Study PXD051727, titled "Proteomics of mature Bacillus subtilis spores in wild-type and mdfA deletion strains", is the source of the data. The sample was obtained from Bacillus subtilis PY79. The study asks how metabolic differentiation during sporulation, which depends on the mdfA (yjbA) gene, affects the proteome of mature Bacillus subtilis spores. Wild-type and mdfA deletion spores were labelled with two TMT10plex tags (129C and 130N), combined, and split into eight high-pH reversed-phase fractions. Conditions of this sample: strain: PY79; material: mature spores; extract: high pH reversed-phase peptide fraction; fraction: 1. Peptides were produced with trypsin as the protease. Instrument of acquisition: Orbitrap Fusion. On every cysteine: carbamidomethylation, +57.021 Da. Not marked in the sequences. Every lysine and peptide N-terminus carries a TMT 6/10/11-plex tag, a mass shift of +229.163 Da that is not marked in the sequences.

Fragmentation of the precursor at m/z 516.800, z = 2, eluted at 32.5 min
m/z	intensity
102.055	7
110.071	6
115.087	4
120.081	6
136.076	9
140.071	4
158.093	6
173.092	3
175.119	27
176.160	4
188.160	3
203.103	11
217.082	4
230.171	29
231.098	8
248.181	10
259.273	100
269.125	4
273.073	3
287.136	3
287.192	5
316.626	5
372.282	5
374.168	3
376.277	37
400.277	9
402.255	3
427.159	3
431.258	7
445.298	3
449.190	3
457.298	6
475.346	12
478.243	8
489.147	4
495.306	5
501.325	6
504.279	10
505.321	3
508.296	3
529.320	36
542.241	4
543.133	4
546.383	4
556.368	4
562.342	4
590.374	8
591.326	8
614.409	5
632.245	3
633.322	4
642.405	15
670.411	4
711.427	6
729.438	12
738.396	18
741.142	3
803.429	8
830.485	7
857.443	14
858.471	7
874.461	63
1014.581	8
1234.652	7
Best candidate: GIEISER - 0.99
PTMs: only the fixed ones; Monoisotopic mass: 1031.5814 Da; Matched intensity: 29%; Bond coverage: 6 of 6; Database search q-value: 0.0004; Organism: Bacillus subtilis; Observed mass: 1031.585 Da
Ion assignments:
102.055	7	imm(E)
110.071	6	unknown
115.087	4	unknown
120.081	6	unknown
136.076	9	unknown
140.071	4	unknown
158.093	6	y(1)-NH3+
173.092	3	unknown
175.119	27	y(1)+
176.160	4	unknown
188.160	3	unknown
203.103	11	unknown
217.082	4	unknown
230.171	29	intact tag
231.098	8	unknown
248.181	10	unknown
259.273	100	unknown
269.125	4	unknown
273.073	3	unknown
287.136	3	y(2)-NH3+
287.192	5	b(1)+
316.626	5	unknown
372.282	5	a(2)+
374.168	3	y(3)-NH3+
376.277	37	unknown
400.277	9	b(2)+
402.255	3	unknown
427.159	3	unknown
431.258	7	unknown
445.298	3	unknown
449.190	3	unknown
457.298	6	unknown
475.346	12	unknown
478.243	8	unknown
489.147	4	unknown
495.306	5	unknown
501.325	6	a(3)+
504.279	10	y(4)+
505.321	3	unknown
508.296	3	unknown
529.320	36	b(3)+
542.241	4	unknown
543.133	4	unknown
546.383	4	unknown
556.368	4	unknown
562.342	4	unknown
590.374	8	unknown
591.326	8	unknown
614.409	5	a(4)+
632.245	3	unknown
633.322	4	y(5)+
642.405	15	b(4)+
670.411	4	unknown
711.427	6	b(5)-H2O+
729.438	12	b(5)+
738.396	18	unknown
741.142	3	unknown
803.429	8	unknown
830.485	7	unknown
857.443	14	unknown
858.471	7	unknown
874.461	63	unknown
1014.581	8	unknown
1234.652	7	unknown